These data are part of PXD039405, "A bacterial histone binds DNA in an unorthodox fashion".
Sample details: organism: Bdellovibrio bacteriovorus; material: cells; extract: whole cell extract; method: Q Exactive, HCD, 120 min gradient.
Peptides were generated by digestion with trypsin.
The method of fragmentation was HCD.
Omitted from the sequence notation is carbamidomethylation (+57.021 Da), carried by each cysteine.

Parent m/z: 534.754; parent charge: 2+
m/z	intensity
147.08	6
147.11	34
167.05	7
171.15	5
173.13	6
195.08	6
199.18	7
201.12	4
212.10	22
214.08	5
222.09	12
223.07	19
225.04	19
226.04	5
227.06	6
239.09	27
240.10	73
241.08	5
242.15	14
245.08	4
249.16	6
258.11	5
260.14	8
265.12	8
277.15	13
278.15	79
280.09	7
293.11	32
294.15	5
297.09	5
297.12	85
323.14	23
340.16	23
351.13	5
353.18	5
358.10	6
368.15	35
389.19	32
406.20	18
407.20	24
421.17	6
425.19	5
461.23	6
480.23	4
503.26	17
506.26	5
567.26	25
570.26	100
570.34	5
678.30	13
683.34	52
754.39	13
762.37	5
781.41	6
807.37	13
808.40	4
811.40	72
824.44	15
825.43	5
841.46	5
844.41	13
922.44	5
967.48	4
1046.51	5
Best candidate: EQGAIYEMK
Probability: 0.99
Elemental formula: C46H73N11O16S
Backbone bonds with an ion: 6 of 8
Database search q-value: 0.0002
Protein's organism: Bdellovibrio bacteriovorus
Fragment matches: 147.11 [y1], 240.10 [b2-H2O], 241.08 [b2-NH3], 242.15 [internal GAI], 249.16 [internal IY-CO], 258.11 [b2], 260.14 [y2-H2O], 265.12 [internal YE-CO], 277.15 [internal IY], 278.15 [y2], 293.11 [internal YE], 297.12 [b3-H2O], 368.15 [b4-H2O], 389.19 [y3-H2O], 406.20 [internal IYE], 407.20 [y3], 461.23 [y8-H2O++], 570.26 [y4], 683.34 [y5], 811.40 [y7]